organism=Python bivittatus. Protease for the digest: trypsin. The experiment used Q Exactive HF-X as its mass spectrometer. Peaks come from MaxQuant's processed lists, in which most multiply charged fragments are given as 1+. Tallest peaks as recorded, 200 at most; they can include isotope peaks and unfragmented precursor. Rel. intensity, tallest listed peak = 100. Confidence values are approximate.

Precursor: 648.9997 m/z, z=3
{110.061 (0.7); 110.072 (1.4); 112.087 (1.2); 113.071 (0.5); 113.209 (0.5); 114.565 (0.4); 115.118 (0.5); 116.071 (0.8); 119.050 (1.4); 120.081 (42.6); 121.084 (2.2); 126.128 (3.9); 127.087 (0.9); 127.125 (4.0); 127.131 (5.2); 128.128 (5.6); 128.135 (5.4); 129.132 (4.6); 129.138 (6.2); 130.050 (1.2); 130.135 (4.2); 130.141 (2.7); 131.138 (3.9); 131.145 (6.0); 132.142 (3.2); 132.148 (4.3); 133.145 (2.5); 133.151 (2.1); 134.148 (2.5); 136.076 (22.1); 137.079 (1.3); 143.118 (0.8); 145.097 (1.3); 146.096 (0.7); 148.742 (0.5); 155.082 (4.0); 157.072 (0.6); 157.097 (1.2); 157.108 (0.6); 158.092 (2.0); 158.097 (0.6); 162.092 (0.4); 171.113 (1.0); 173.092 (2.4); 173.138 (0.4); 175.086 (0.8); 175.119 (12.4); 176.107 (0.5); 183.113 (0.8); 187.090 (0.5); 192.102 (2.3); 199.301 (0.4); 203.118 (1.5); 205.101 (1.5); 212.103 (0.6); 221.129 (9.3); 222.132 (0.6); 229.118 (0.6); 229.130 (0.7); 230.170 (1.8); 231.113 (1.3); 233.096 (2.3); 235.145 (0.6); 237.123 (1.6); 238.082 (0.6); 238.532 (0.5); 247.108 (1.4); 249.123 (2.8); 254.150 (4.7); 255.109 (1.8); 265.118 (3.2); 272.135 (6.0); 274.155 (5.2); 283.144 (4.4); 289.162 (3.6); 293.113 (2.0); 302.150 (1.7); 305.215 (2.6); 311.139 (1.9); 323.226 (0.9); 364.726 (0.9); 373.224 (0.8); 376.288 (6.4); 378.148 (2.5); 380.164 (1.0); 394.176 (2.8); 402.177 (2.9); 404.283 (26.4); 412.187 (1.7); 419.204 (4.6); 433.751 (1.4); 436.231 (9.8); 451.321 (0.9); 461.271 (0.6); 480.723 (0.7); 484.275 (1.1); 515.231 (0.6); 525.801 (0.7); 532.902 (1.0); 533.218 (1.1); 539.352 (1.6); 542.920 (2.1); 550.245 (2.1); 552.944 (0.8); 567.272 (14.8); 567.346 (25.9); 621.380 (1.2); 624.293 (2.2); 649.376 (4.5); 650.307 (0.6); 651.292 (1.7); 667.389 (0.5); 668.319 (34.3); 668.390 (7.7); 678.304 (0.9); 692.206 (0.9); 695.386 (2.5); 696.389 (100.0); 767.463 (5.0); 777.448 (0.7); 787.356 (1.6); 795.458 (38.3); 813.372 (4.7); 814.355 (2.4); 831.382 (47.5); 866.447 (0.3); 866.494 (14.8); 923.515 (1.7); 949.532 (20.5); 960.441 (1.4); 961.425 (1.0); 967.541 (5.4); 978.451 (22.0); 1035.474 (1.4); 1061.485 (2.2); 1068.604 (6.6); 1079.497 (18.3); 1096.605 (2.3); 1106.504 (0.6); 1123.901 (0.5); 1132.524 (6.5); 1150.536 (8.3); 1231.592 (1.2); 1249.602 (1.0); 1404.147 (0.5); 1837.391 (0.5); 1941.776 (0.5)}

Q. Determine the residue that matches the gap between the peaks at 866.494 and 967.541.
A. Gap of 101.047 observed, consistent with residue mass 101.048 for threonine (T).

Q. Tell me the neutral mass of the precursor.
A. Using (m/z − 1.00728) × 3, the mass is 1943.977 Da.

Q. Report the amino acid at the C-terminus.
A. R (arginine).

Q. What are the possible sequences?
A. (+304.21)-VYEVATFYTMFNR
Conf.: 99%
Other possibilities: -

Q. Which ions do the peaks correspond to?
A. 696.389 b3, 831.382 y6, 120.081 imm(F), 795.458 b4, 668.319 y5, 404.283 b1, 567.346 b2, 136.076 imm(Y), 978.451 y7, 949.532 b6-H2O, 1079.497 y8, 866.494 b5, 567.272 y4, 175.119 y1, 436.231 y3, 221.129 TF-CO internal, 1150.536 y9, 668.390 a3, 1132.524 y9-H2O, 376.288 a1, 129.138 tag reporter, 272.135 y2-NH3, 131.145 tag reporter, 128.128 tag reporter, 128.135 tag reporter, 967.541 b6, 127.131 tag reporter, 767.463 a4, 813.372 y6-H2O, 419.204 y3-NH3, 129.132 tag reporter, 283.144 FY-CO internal, 132.148 tag reporter, 130.135 tag reporter, 155.082 AT-H2O internal, 127.125 tag reporter, 126.128 tag reporter, 131.138 tag reporter, 289.162 y2, 265.118 YT internal, 132.142 tag reporter, 394.176 TFY-H2O internal, 249.123 TF internal, 130.141 tag reporter, 305.215 tag ion, 133.145 tag reporter, 134.148 tag reporter, 814.355 y6-NH3, 173.092 AT internal, 1096.605 b7-H2O, 233.096 TM internal, 1061.485 y8-H2O, 121.084 imm(F) M+1, 550.245 y4-NH3, 133.151 tag reporter, 158.092 y1-NH3, 293.113 YE internal, 311.139 FY internal, 651.292 y5-NH3, 412.187 TFY internal, 539.352 a2, 237.123 YT-CO internal, 205.101 TM-CO internal, 960.441 y7-H2O, 247.108 YT-H2O internal, 145.097 AT-CO internal, 137.079 imm(Y) M+1, 231.113 TF-H2O internal, 1231.592 y10-H2O, 112.087 imm(R-NH3), 380.164 TMF internal, 1249.602 y10, 171.113 VA internal, 961.425 y7-NH3, 143.118 VA-CO internal, 777.448 b4-H2O, 480.723 y7-H2O(2+), 229.118 EV internal, 222.132 TF-CO internal M+1, 157.108 y1-H2O

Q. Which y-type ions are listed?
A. y1, y2, y3, y4, y5, y6, y7, y8, y9 and y10.

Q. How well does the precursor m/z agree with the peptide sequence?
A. The m/z calculates to 648.9998, so the error is -0.2 ppm.

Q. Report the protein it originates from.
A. NADH dehydrogenase [ubiquinone] flavoprotein 2, mitochondrial isoform X1 (LOC103066080, A0A9F2WDI3), residues 108 to 120.

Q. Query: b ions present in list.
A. b1, b2, b3, b4, b5 and b6.